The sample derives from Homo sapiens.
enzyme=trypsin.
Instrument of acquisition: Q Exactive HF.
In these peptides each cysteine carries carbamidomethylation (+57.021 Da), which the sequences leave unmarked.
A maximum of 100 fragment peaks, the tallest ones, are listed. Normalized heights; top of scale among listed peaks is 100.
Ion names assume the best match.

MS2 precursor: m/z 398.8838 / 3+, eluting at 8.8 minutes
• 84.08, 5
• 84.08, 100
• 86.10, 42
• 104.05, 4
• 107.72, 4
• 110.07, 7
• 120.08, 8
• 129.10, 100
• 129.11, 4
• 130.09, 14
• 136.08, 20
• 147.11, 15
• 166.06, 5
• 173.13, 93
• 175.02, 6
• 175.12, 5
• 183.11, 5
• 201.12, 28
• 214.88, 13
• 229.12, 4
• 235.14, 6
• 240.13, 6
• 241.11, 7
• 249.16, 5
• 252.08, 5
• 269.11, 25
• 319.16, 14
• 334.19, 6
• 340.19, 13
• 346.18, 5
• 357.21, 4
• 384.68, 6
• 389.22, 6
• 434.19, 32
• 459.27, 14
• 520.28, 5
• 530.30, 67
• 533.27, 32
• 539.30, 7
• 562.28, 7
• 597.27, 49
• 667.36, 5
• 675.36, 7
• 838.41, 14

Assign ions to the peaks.
| m/z | ion |
|---|---|
| 84.08 | imm(K-NH3) |
| 86.10 | imm(L/I) |
| 129.10 | y1-H2O |
| 130.09 | y1-NH3 |
| 136.08 | imm(Y) |
| 147.11 | y1 |
| 240.13 | b2-H2O |
| 319.16 | y3 |
| 340.19 | b3-NH3 |
| 357.21 | b3 |
| 434.19 | y4 |
| 520.28 | b4 |
| 562.28 | y5 |
| 675.36 | y6 |

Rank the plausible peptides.
KEVYIKN(+0.98)GDK, probability 99%

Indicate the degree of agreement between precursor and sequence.
Theory gives m/z 398.8837; the error is then +0.3 ppm.

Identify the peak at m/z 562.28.
That's y5 at m/z 562.28, in other words the last 5 residues (KNGDK), charge 1+.